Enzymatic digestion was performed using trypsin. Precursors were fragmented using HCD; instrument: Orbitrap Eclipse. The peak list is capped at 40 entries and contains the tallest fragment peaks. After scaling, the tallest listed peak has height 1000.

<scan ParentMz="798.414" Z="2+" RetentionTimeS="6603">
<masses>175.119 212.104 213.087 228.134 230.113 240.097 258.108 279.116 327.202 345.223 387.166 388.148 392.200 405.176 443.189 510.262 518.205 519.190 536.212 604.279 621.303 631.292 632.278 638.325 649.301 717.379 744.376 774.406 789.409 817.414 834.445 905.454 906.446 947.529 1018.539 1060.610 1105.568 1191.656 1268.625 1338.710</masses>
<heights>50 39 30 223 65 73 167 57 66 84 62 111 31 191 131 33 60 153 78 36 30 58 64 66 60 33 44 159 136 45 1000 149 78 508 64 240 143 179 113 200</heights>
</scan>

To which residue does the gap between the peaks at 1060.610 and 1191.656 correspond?
With a residue mass of 131.040, methionine (M) matches the gap of 131.046.

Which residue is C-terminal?
That is arginine (R).

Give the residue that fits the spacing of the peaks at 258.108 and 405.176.
Gap: 147.068 | Match: phenylalanine (F) | Residue mass: 147.068

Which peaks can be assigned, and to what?
y1 +R at 175.119, y4 +STF at 510.262, y6 +GA at 638.325, y8 +PV at 834.445, y9 +L at 947.529, y10 +I at 1060.610, y11 +M at 1191.656, y12 +F at 1338.710, b2 +QE at 258.108, b3 +F at 405.176, b4 +M at 536.212, b5 +I at 649.301, y6-17 at 621.303, y8-17 at 817.414, b2-18 at 240.097, b3-18 at 387.166, b3-17 at 388.148, b4-18 at 518.205, b4-17 at 519.190, b5-18 at 631.292, b5-17 at 632.278, b6-18 at 744.376, a2 at 230.113, precursor-18^2 at 789.409, internal VGA at 228.134, internal FM at 279.116, internal FMI at 392.200

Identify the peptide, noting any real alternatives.
QEFMILPVGASTFR
Certainty: 99%
Other possibilities: n/a

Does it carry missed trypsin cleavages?
Zero missed sites.

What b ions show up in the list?
b2, b3, b4 and b5.

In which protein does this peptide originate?
phosphopyruvate hydratase (LOC113830659, A0A9J7JD91), residues 166 to 179 (not unique: other genes encoding it, 2).